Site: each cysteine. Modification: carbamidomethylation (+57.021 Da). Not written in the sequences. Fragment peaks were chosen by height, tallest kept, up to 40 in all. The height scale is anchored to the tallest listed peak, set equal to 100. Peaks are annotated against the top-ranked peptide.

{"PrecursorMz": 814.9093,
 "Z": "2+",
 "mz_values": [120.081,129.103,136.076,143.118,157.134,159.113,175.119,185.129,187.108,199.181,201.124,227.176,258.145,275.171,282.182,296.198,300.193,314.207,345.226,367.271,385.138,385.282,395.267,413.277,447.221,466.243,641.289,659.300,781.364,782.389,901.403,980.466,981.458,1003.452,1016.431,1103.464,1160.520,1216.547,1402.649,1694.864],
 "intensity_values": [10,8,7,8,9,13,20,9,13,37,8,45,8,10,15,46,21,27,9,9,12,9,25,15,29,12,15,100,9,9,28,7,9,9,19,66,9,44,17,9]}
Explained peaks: 275.171 = y2 | 447.221 = y4 | 659.300 = y6 | 901.403 = y9 | 1016.431 = y10 | 1103.464 = y11 | 1216.547 = y12 | 1402.649 = y14 | 227.176 = b2 | 314.207 = b3 | 413.277 = b4 | 129.103 = y1-H2O | 258.145 = y2-NH3 | 641.289 = y6-H2O | 296.198 = b3-H2O | 395.267 = b4-H2O | 199.181 = a2 | 385.282 = a4 | 159.113 = internal SV-CO | 187.108 = internal SV | 201.124 = internal LS | 282.182 = internal LSV-H2O | 300.193 = internal LSV | 385.138 = internal PDGD
Interpretation: LLSVLSDGGQPDGDQK
Certainty: near certain
Modifications: none; Elemental formula: C68H113N19O27; Theoretical neutral mass: 1627.8053 Da; Error: -0.8 ppm; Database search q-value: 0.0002; Protein: Glycine betaine transport ATP-binding protein OpuAA (opuAA2, A0ABY3Z9U0); Location: 347-362; Observed mass: 1627.804 Da

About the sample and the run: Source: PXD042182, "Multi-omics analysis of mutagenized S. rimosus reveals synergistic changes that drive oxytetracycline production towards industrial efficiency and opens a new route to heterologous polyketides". Derived from Streptomyces rimosus subsp. rimosus. The sample: material: cells. Proteolysis was carried out with trypsin. The instrument in this experiment was Q Exactive HF. These are deconvoluted peaks, so an ion of higher charge, the precursor included, can appear at its 1+ m/z.